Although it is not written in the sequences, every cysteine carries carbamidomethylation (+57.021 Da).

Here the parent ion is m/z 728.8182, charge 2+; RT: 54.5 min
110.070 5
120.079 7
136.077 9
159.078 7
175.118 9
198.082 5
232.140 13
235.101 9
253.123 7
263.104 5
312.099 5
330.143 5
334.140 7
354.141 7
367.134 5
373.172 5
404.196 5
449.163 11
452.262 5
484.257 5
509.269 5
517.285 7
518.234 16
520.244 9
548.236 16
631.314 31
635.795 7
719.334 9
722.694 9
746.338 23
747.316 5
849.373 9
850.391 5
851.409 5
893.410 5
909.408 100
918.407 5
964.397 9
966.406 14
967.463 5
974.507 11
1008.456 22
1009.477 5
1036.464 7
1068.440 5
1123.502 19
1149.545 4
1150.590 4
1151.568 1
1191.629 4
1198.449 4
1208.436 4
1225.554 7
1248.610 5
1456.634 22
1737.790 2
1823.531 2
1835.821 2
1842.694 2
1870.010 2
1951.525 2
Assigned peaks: 175.118 y1+, 232.140 y2+, 404.196 y4+, 518.234 y5+, 631.314 y6+, 746.338 y7+, 909.408 y8+, 1008.456 y9+, 1123.502 y10+, 635.795 y11++, 334.140 b3+, 449.163 b4+, 548.236 b5+, 330.143 y3-NH3+, 159.078 a2+, 520.244 a5+, 1456.634 precursor+, 263.104 internal FD, 120.079 immonium F, 136.077 immonium Y
Matches:
1) DAFDVYDINGDGR (confidence 99%)
Modifications: none | Calculated mass: 1455.6266 Da | Error: -3.3 ppm | Explained intensity: 60% | Observed mass: 1455.622 Da | Order not fixed by the main ion series: D1-A2, G10-D11

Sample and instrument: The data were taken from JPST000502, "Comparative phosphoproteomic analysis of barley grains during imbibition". Conditions of this sample: organism: Hordeum vulgare; strain: Golden Promise; material: embryo; extract: phosphopeptide enrichment (HAMMOC, titania). Digest: trypsin. The peptides were measured on TripleTOF 5600.